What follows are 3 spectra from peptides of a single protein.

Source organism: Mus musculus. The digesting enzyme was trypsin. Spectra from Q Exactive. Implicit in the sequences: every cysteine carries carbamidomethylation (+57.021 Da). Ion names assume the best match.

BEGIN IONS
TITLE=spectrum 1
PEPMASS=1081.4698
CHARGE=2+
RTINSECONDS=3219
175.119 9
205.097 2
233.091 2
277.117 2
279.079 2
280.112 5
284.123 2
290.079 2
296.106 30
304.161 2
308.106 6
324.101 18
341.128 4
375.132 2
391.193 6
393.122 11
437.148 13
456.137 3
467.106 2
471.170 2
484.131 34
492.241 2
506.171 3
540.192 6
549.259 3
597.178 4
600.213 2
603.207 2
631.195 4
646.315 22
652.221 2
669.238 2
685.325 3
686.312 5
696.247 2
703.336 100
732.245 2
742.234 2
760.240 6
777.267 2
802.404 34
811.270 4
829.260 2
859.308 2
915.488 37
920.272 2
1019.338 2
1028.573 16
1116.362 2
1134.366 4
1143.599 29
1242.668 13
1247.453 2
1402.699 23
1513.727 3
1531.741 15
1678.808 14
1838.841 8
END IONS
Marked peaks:
175.119 y1
277.117 internal-FE
280.112 internal-CF-CO
290.079 internal-EC
296.106 a2
304.161 y2
308.106 internal-CF
324.101 b2
375.132 internal-CVD
391.193 y3
437.148 internal-CFE
456.137 a3
471.170 internal-YCF
484.131 b3
492.241 y4
549.259 y5
597.178 internal-CFEC
600.213 internal-YCFE
603.207 a4
631.195 b4
646.315 y6
685.325 y7-H2O
686.312 y7-NH3
703.336 y7
732.245 a5
742.234 b5-H2O
760.240 b5
802.404 y8
915.488 y9
920.272 b6
1019.338 b7
1028.573 y10
1116.362 b8-H2O
1134.366 b8
1143.599 y11
1242.668 y12
1247.453 b9
1402.699 y13
1513.727 y14-H2O
1531.741 y14
1678.808 y15
1838.841 y16
Possible sequences:
#1 CYCFECVDILVGPGTSER, probability 0.99

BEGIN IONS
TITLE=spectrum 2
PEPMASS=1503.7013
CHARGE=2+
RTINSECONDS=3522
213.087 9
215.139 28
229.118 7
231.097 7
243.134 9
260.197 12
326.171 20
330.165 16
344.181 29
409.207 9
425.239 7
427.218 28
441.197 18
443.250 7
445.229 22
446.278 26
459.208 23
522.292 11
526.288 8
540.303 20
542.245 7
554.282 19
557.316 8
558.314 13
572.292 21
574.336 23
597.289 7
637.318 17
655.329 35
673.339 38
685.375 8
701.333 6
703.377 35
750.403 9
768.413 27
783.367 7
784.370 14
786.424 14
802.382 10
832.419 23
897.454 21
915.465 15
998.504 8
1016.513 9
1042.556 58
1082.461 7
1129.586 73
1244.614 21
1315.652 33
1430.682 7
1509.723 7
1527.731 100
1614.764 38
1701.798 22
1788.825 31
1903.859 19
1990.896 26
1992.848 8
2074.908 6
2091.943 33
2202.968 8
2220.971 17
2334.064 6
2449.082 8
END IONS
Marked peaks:
213.087 internal-PD
215.139 b2
229.118 internal-LD
231.097 internal-ET
243.134 internal-LE
260.197 y2
326.171 b3-H2O
330.165 internal-TLD
344.181 b3
427.218 b4-H2O
443.250 internal-TLDL
445.229 b4
446.278 y3
459.208 internal-ETLD
540.303 b5-H2O
558.314 b5
574.336 y4
597.289 internal-PLEEQ
655.329 b6-H2O
673.339 b6
703.377 y5
768.413 b7-H2O
783.367 internal-PLEEQW
786.424 b7
832.419 y6
897.454 b8-H2O
915.465 b8
998.504 b9-H2O
1016.513 b9
1042.556 y8
1129.586 y9
1244.614 y10
1315.652 y11
1430.682 y12
1509.723 y13-H2O
1527.731 y13
1614.764 y14
1701.798 y15
1788.825 y16
1903.859 y17
1990.896 y18
2074.908 y19-NH3
2091.943 y19
2202.968 y20-H2O
2220.971 y20
2334.064 y21
2449.082 y22
Possible sequences:
#1 TLETLDLETSDSSSPDADSPLEEQWLK, probability 0.99

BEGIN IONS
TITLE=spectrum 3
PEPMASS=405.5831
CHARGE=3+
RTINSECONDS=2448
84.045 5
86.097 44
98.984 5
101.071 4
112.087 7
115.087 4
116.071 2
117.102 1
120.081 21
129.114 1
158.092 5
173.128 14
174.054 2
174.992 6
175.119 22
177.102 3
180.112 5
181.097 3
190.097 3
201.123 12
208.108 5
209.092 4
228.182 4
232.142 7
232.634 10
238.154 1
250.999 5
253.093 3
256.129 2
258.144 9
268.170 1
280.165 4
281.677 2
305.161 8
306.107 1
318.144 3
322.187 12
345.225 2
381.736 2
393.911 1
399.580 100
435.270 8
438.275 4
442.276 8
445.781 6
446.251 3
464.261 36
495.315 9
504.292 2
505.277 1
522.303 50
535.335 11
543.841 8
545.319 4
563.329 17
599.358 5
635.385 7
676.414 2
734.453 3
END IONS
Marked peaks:
84.045 Q-NH3 immonium
86.097 L/I immonium
101.071 a1
112.087 R-NH3 immonium
120.081 F immonium
129.114 R immonium
158.092 y1-NH3
173.128 internal-LS-CO
175.119 y1
201.123 internal-LS
208.108 b2-H2O
209.092 b2-NH3
232.142 b4-H2O 2+
232.634 b4-NH3 2+
281.677 b5-H2O 2+
305.161 y2-NH3
322.187 y2
381.736 b7-H2O 2+
399.580 prec-H2O 3+
435.270 y3
438.275 b8-H2O 2+
445.781 y7 2+
464.261 b4-NH3
495.315 y8 2+
504.292 y4-H2O
505.277 y4-NH3
522.303 y4
543.841 y9 2+
563.329 b5-NH3
635.385 y5
676.414 b6-NH3
734.453 y6
Possible sequences:
#1 QPVRVLSLFR, probability 0.99

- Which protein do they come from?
  DNA (cytosine-5)-methyltransferase 3-like (Dnmt3l, Q9CWR8).

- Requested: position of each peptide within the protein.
  TLETLDLETSDSSSPDADSPLEEQWLK (13-39), CYCFECVDILVGPGTSER (150-167), QPVRVLSLFR (222-231).

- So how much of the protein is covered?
  55 of 421 residues; coverage 13%.